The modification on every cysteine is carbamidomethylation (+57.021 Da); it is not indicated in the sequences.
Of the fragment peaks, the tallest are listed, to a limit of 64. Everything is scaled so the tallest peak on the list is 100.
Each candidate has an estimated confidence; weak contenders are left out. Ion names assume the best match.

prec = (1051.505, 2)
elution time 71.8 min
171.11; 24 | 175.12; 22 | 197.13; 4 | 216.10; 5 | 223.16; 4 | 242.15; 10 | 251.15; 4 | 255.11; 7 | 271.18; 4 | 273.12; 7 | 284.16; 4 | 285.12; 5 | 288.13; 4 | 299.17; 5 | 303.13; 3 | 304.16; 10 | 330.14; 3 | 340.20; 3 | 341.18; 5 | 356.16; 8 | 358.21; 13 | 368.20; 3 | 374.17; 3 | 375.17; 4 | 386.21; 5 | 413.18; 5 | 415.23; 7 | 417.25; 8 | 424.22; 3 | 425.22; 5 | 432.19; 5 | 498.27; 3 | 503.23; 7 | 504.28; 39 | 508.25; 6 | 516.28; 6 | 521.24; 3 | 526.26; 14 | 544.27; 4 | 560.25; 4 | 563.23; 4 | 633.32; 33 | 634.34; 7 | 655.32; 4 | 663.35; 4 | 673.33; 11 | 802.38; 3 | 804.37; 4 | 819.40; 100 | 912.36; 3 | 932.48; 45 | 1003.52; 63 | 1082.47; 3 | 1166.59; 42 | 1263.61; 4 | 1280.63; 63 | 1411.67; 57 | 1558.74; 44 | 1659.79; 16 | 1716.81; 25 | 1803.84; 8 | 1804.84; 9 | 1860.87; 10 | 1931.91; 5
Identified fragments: y1 = 175.12, y2 = 304.16, y3 = 417.25, y4 = 504.28, y5 = 633.32, y6 = 819.40, y7 = 932.48, y8 = 1003.52, y9 = 1166.59, y10 = 1280.63, y11 = 1411.67, y12 = 1558.74, y13 = 1659.79, y14 = 1716.81, y15 = 1803.84, y16 = 1860.87, y17 = 1931.91, b2 = 171.11, b3 = 242.15, b4 = 299.17, b5 = 386.21, b7 = 544.27, y6-17 = 802.38, y10-17 = 1263.61, b5-18 = 368.20, b6-18 = 425.22, b7-18 = 526.26, b8-18 = 673.33, b9-18 = 804.37, b11-17 = 1082.47, a4 = 271.18, a5 = 358.21, a7 = 516.28, int AGS = 216.10, int AGSG = 273.12, int GSGT = 303.13, y15 isotope = 1804.84
Proposed sequence: GIAGSGTFMNYAIWESLER
Conf.: 99%
Modified residues: none
Chemical formula: C94H140N24O29S
Theoretical neutral mass: 2100.9939 Da
Bonds covered: 17 of 18
Neutral mass: 2100.995 Da

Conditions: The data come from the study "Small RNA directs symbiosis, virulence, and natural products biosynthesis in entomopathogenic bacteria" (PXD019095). The biological material was derived from Photorhabdus laumondii. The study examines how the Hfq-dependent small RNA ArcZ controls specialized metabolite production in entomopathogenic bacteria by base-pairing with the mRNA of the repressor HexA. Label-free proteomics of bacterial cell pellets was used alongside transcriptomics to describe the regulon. The peptides result from digestion with trypsin. The mass spectrometer used for acquisition was Q Exactive.